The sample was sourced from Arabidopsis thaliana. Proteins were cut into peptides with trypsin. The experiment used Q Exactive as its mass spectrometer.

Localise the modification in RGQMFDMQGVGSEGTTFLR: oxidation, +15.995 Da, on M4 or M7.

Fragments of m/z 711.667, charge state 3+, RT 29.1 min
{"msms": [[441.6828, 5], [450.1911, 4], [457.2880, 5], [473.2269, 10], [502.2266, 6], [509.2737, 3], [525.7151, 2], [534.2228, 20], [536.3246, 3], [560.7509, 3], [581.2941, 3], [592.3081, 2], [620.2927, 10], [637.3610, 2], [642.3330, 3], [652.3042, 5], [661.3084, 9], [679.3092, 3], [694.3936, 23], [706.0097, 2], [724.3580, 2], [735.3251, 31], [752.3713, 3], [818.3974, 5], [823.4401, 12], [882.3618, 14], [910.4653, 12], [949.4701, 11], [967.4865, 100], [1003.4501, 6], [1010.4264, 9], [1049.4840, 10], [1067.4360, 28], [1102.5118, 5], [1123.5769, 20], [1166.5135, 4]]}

The residue carrying it is M7: RGQMFDM[+15.9949]QGVGSEGTTFLR. What is seen for b4 at 473.2269, b5 at 620.2927 and b6 at 735.3251 fits M7 and does not fit M4.

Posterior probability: 99%
Annotation: b7^2+ (441.68) | b4 (473.23) | b9-NH3^2+ (525.72) | b9^2+ (534.22) | y4 (536.32) | a5 (592.31) | b5 (620.29) | y5 (637.36) | y6 (694.39) | b6 (735.33) | y7 (823.44) | b7 (882.36) | y8 (910.47) | y9-H2O (949.47) | y9 (967.49) | b9-CH4SO (1003.45) | b8 (1010.43) | b9 (1067.44) | b10-CH4SO (1102.51) | y11 (1123.58) | b10 (1166.51)